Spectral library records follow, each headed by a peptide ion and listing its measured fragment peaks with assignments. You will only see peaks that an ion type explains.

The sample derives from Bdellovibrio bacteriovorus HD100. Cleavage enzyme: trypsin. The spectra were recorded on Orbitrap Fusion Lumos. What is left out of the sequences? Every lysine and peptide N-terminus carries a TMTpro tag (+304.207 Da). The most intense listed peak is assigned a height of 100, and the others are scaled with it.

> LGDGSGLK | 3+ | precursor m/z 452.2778
791.420 (100) [b6]
418.298 (78) [b1]
590.346 (67) [b3]
647.367 (61) [b4]
475.319 (55) [b2]
305.214 (42) [cleaved tag]
564.404 (34) [y2]
734.401 (34) [b5]
621.424 (31) [y3]
773.411 (29) [b6-H2O]
390.304 (16) [a1]
706.406 (14) [a5]
716.389 (10) [b5-H2O]
763.426 (9) [a6]
282.705 (8) [y2²⁺]
562.355 (6) [a3]
ID confidence: 98%

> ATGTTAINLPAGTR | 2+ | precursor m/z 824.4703
1272.684 (100) [y13]
376.249 (100) [b1]
815.460 (80) [p-H2O²⁺]
1034.576 (59) [b8]
1171.641 (49) [y12]
501.277 (48) [y5]
920.527 (47) [b7]
484.251 (41) [y5-NH3]
348.256 (41) [a1]
635.369 (36) [b4]
1013.562 (33) [y10]
1147.654 (31) [b9]
736.412 (29) [b5]
ID confidence: 99%

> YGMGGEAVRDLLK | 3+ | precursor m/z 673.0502
451.319 (100) [y1]
899.427 (50) [b6]
670.831 (49) [b10²⁺]
559.865 (47) [y7²⁺]
305.213 (40) [cleaved tag]
468.277 (39) [b1]
564.402 (37) [y2]
677.486 (32) [y3]
775.439 (29) [y12²⁺]
656.339 (28) [b3]
792.516 (27) [y4]
970.459 (26) [b7]
783.912 (21) [b12²⁺]
727.376 (19) [b11²⁺]
525.299 (19) [b2]
681.408 (15) [y10²⁺]
770.381 (14) [b5]
713.360 (12) [b4]
440.281 (11) [a1]
ID confidence: 99%